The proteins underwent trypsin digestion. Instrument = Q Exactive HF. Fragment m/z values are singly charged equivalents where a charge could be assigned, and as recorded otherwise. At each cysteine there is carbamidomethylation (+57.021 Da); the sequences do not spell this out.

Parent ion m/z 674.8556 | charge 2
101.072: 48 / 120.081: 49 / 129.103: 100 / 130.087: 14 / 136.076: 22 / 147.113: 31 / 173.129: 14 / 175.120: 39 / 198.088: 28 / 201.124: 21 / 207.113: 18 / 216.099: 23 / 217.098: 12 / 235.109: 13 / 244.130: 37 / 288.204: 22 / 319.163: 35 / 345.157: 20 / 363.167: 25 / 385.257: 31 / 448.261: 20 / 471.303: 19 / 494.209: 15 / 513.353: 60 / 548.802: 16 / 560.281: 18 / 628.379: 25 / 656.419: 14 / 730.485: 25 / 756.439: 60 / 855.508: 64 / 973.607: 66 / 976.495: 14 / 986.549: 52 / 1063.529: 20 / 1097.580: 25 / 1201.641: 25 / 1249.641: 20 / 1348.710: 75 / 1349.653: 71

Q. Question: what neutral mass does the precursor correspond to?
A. The expression (m/z − 1.00728) × 2 evaluates to 1347.697 Da.

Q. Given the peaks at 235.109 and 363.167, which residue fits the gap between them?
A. With a residue mass of 128.059, glutamine (Q) matches the gap of 128.058.

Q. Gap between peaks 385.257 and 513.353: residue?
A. The interval measures 128.096 and matches lysine (K), residue mass 128.095.

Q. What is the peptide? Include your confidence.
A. FSQMVQDKPLR
Posterior probability: 0.99

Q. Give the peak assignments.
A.
175.120 y1
288.204 y2
385.257 y3
513.353 y4
628.379 y5
756.439 y6
855.508 y7
986.549 y8
1201.641 y10
235.109 b2
363.167 b3
494.209 b4
1097.580 y9-NH3
548.802 y9-H2O++
217.098 b2-H2O
345.157 b3-H2O
207.113 a2
1348.710 parent
198.088 internal SQ-H2O
216.099 internal SQ
244.130 internal DK
101.072 immonium Q
120.081 immonium F

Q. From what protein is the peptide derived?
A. Coiled-coil domain-containing protein 86 (Ccdc86, Q9JJ89), residues 320 to 330.

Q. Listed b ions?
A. b2, b3 and b4.

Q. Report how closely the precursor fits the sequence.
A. The theoretical m/z is 674.8557, which gives an error of -0.2 ppm.